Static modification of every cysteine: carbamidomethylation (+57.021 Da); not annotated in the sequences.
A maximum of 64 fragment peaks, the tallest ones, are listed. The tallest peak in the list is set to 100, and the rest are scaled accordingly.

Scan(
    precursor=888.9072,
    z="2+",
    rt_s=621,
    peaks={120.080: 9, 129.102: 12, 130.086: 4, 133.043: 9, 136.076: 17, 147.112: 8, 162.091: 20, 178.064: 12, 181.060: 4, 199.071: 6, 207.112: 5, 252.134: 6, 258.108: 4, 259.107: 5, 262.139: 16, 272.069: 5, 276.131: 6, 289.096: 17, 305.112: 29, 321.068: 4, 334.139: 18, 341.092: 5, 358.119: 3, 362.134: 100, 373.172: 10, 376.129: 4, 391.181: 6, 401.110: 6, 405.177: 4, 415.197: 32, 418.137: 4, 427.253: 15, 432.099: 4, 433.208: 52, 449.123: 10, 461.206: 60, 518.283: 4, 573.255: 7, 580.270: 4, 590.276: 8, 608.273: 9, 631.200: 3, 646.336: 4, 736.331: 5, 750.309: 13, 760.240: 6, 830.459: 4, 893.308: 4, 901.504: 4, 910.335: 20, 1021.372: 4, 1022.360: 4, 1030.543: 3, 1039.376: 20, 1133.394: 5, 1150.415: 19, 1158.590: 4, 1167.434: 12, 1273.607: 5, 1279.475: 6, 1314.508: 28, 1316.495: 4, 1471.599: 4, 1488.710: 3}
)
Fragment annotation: y1 at 147.112 | y4 at 518.283 | y5 at 646.336 | y7 at 830.459 | y8 at 901.504 | y9 at 1030.543 | y11 at 1158.590 | y12 at 1273.607 | y14 at 1488.710 | b2 at 289.096 | b3 at 376.129 | y1-H2O at 129.102 | y1-NH3 at 130.086 | b2-NH3 at 272.069 | b3-H2O at 358.119 | a1 at 133.043
Proposed sequence: CQSQDGAEAALQEIEK
Confidence in the match: 90%
Alternative assignments: none
Mods: only the fixed ones | Formula: C71H117N21O30S | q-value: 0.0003 | Measured neutral mass: 1775.800 Da | Order taken from the database: C1-Q2, G6-A7, A10-L11, E13-E15

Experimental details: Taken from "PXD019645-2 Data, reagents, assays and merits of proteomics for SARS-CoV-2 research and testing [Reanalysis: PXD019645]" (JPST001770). Enzyme: trypsin. Spectra were acquired on Orbitrap Fusion Lumos.